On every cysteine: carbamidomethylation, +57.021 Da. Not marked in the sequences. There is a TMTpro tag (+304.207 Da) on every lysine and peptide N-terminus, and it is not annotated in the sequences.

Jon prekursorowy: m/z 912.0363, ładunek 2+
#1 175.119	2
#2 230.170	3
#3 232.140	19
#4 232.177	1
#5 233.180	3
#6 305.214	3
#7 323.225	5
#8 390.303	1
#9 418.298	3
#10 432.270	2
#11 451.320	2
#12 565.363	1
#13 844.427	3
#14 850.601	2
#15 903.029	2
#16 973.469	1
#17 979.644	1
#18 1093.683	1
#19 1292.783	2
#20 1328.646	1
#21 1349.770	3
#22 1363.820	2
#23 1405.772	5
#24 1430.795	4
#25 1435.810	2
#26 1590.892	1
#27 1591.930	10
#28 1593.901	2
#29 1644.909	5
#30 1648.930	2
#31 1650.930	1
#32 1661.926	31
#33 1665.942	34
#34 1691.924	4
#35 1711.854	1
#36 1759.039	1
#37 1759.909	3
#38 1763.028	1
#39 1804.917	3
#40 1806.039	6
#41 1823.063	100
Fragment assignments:
* 175.119 = y(1) +R
* 232.140 = y(2) +G
* 844.427 = y(9)
* 973.469 = y(10) +E
* 1405.772 = y(11) +K
* 418.298 = b(1) +I
* 850.601 = b(2) +K
* 979.644 = b(3) +E
* 1093.683 = b(4) +N
* 1292.783 = b(7) +GAA
* 1363.820 = b(8) +A
* 1591.930 = b(10) +LD
* 390.303 = a(1)
* 903.029 = precursor-18^2
* 1823.063 = precursor
* 305.214 = cleaved tag
Suggested sequence: IKENGAAALDGR
Conf.: confident, 99%
PTMs: only the fixed ones
Share of listed intensity explained: 56%
Source protein: Synaptojanin-2-binding protein (SYNJ2BP, A0A9F2NR22)
Protein positions: 47-58
Residues whose order the peaks leave open: G5-A7, L9-D10

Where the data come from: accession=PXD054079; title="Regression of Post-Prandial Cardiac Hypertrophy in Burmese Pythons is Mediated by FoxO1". The sample was sourced from Python bivittatus. Recorded for this sample: material: heart ventricle tissue; mixed: pooled feeding timepoints (TMT multiplex). enzyme=trypsin. Which instrument? Q Exactive HF-X. The software merged each recognised isotope cluster into one peak at charge 1.